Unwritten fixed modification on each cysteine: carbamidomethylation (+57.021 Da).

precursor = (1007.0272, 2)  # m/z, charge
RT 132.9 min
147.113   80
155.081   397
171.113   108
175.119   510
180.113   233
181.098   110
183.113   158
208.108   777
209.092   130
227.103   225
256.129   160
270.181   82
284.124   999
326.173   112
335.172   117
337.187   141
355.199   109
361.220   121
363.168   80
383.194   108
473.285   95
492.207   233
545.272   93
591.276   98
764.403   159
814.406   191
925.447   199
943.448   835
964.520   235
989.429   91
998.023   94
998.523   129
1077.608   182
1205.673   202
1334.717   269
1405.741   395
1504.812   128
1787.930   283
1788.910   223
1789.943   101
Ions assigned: 175.119 -> y1 +R | 473.285 -> y4 +ANL | 764.403 -> y6 +YQ | 964.520 -> y8 +SI | 1077.608 -> y9 +L | 1205.673 -> y10 +Q | 1334.717 -> y11 +E | 1405.741 -> y12 +A | 1504.812 -> y13 +V | 1787.930 -> y16 +GPE | 208.108 -> b2-18 | 209.092 -> b2-17 | 363.168 -> b4-17 | 492.207 -> b5-17 | 591.276 -> b6-17 | 998.023 -> parent-18^2+ | 998.523 -> parent-17^2+ | 155.081 -> internal-PG | 171.113 -> internal-VA | 227.103 -> internal-PE | 284.124 -> internal-GPE | 326.173 -> internal-PEV | 383.194 -> internal-GPEV
Likeliest peptide: QPGPEVAEQLSIYQANLR
How sure: confident
PTMs: none
Molecular formula: C88H141N25O29
Matched intensity: 66%
Cleavages seen: 10 of 17
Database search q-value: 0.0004
Residues the ladder does not order: Q1-P2, G3-E5, S11-I12, Y13-Q14, A15-L17

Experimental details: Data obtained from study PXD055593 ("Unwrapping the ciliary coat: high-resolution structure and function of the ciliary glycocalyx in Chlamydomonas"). Organism of origin: Chlamydomonas reinhardtii. Sample details: strain: M32; genotype: wild type; material: isolated cilia. Proteolytic enzyme: trypsin. Run on Q Exactive HF, fragmented with HCD.